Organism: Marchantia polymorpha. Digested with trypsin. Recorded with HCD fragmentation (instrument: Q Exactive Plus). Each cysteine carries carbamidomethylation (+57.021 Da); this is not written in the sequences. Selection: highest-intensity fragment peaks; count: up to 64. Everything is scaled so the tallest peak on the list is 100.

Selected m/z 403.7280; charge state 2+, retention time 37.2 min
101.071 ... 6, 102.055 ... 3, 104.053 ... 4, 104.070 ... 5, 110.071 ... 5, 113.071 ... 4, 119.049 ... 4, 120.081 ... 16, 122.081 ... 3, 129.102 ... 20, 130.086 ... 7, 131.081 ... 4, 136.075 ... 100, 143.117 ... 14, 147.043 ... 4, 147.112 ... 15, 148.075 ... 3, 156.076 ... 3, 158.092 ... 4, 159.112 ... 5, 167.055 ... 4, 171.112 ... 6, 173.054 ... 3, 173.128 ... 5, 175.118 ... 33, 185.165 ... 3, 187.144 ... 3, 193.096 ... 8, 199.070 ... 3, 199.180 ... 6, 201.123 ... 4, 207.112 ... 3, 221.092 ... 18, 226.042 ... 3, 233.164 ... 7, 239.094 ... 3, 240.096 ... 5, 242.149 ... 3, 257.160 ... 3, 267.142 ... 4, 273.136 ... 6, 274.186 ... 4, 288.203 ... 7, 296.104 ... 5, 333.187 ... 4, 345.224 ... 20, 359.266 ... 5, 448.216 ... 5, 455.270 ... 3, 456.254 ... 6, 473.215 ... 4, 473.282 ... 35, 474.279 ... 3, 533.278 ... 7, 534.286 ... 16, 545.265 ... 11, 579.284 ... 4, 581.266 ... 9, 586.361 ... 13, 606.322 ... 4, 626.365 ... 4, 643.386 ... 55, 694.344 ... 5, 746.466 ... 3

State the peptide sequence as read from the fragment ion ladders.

The precursor, m/z 403.7280 with charge state 2+, has neutral mass 805.441 Da.

Reading from the C-terminal end, the y series starts at water plus a proton (19.018):
y1 175.118: +156.100 = R
y2 274.186: +99.068 = V
y3 345.224: +71.038 = A
y4 473.282: +128.058 = Q
y5 586.361: +113.079 = L/I
y6 643.386: +57.025 = G
Delta (MH+ - last y): 163.06 = Y

Matched to YGLQAVR, 805.445 Da calc. The ladders do not distinguish L from I.

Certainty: firm, 99%
Assigned peaks:
136.075 Y immonium
643.386 y6
473.282 y4
175.118 y1
345.224 y3
221.092 b2
143.117 internal GL-CO
586.361 y5
193.096 a2
456.254 y4-NH3
171.112 internal GL
101.071 Q immonium
274.186 y2
158.092 y1-NH3
626.365 y6-NH3
242.149 internal LQ
257.160 y2-NH3
455.270 y4-H2O